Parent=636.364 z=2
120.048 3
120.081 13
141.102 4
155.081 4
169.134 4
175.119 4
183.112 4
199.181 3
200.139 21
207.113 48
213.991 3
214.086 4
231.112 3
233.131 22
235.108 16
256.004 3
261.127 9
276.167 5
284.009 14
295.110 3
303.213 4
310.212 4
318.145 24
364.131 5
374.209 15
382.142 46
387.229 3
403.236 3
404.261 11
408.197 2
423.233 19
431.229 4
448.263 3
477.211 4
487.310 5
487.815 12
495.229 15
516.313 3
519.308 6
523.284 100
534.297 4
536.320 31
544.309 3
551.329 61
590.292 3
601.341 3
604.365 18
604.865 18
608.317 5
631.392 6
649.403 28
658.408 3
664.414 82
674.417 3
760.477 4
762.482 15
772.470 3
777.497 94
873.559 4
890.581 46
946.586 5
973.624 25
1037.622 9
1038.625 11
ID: SFM(+15.99)ILIFTRK (99%)
Modified residues: oxidation on M3
Share of listed intensity explained: 66%
Bond coverage: 7 of 9
Species: Homo sapiens
Observed mass: 1270.713 Da
Ion assignments: 777.497 y6, 664.414 y5, 551.329 y4, 207.113 a2, 382.142 b3, 890.581 y7, 973.624 y8-CH4SO, 318.145 b3-CH4SO, 233.131 internal-M(+15.99)I-CO, 604.865 precursor-CH4SO++ 13C, 604.365 precursor-CH4SO++, 235.108 b2, 495.229 b4, 374.209 internal-M(+15.99)IL, 120.081 imm F, 404.261 y3, 1038.625 y8 13C, 261.127 internal-M(+15.99)I, 1037.622 y8, 519.308 y8++, 364.131 b3-H2O, 487.310 y8-CH4SO++, 303.213 y2, 477.211 b4-H2O, 873.559 y7-NH3, 431.229 b4-CH4SO, 534.297 y4-NH3, 760.477 y6-NH3, 544.309 b5-CH4SO, 295.110 internal-FM(+15.99), 408.197 internal-FM(+15.99)I

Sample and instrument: Taxon: Homo sapiens. Peptides were generated by digestion with trypsin. Fragmentation = HCD.